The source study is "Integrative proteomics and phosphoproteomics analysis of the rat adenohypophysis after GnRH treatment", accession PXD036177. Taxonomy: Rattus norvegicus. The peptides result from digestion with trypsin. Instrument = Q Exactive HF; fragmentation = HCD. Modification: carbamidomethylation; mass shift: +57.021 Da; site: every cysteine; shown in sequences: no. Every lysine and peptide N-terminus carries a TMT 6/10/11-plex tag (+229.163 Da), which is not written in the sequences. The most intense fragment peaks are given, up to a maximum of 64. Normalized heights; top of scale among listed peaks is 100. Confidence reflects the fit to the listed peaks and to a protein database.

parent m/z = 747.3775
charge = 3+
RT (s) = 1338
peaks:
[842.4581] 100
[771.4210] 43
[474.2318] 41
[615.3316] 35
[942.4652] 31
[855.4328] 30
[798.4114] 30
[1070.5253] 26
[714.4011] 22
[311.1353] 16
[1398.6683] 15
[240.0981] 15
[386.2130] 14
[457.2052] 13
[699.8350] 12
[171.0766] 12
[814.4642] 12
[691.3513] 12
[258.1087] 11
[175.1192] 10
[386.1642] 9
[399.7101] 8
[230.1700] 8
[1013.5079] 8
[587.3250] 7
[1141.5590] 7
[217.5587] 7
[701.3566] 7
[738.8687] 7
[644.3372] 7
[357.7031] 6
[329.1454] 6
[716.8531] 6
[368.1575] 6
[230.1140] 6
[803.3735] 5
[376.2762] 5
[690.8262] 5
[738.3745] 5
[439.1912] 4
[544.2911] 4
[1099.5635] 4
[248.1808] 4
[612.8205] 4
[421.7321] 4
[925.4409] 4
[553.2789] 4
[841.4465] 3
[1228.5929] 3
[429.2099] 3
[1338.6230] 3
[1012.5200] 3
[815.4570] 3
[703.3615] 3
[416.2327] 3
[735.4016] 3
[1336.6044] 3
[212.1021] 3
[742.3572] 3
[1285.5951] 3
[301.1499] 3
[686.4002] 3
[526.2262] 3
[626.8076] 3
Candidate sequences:
- GEAGAVGAP(ox)GSAGASGPGGLP(ox)GER | 75%
Precursor neutral mass: 2239.111 Da
Fragment matches:
internal-P(ox)G 171.0766
y1+ 175.1192
internal-GPG 212.1021
tag ion 230.1700
internal-EAG-H2O 240.0981
internal-EAG 258.1087
internal-EAGA 329.1454
y8++ 399.7101
b2+ 416.2327
y4-NH3+ 457.2052
y4+ 474.2318
b4+ 544.2911
b5+ 615.3316
y6+ 644.3372
a6+ 686.4002
y16-H2O++ 690.8262
y16++ 699.8350
y7+ 701.3566
b6+ 714.4011
b7+ 771.4210
y8+ 798.4114
a8+ 814.4642
b8+ 842.4581
y9+ 855.4328
y10-NH3+ 925.4409
y10+ 942.4652
b10+ 1012.5200
y11+ 1013.5079
y12+ 1070.5253
b11+ 1099.5635
y13+ 1141.5590
y14+ 1228.5929
y16+ 1398.6683